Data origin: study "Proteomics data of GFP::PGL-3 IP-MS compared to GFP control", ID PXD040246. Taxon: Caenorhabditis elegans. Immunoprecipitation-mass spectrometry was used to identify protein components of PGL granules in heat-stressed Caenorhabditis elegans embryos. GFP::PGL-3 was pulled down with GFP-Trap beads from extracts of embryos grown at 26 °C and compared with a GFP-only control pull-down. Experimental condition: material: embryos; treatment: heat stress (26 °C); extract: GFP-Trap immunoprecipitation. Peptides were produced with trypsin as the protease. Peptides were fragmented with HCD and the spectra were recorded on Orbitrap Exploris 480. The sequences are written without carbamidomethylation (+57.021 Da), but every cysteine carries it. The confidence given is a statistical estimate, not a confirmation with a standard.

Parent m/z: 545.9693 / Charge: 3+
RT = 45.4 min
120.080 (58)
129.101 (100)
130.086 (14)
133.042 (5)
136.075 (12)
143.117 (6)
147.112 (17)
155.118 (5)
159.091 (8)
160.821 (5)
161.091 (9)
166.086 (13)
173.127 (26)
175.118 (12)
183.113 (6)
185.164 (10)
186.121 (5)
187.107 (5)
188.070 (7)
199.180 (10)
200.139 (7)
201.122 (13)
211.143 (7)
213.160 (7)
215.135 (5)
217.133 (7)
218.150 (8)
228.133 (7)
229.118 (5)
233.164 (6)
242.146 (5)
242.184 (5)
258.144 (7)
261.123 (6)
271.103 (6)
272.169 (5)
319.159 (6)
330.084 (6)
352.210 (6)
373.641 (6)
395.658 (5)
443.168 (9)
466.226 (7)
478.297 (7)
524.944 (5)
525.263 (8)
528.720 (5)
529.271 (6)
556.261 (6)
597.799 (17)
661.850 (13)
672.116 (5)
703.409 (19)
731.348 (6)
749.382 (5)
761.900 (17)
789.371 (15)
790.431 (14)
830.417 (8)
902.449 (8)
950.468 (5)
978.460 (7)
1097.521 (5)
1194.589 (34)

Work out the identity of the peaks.
y1-H2O 129.101
imm(F) 120.080
y10 1194.589
a2 173.127
y6 703.409
y10++ 597.799
y13++ 761.900
y1 147.112
y1-NH3 130.086
y7 790.431
b2 201.122
y11++ 661.850
y2 218.150
y2-H2O 200.139
y4 478.297
b2-H2O 183.113
y6++ 352.210
y9 1097.521
imm(C(cam)) 133.042
y8 950.468

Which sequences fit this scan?
ISIKPFCSPQFLAK, probability 99%

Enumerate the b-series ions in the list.
b2.

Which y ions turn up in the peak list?
y1, y2, y4, y6, y7, y8, y9, y10, y11 and y13.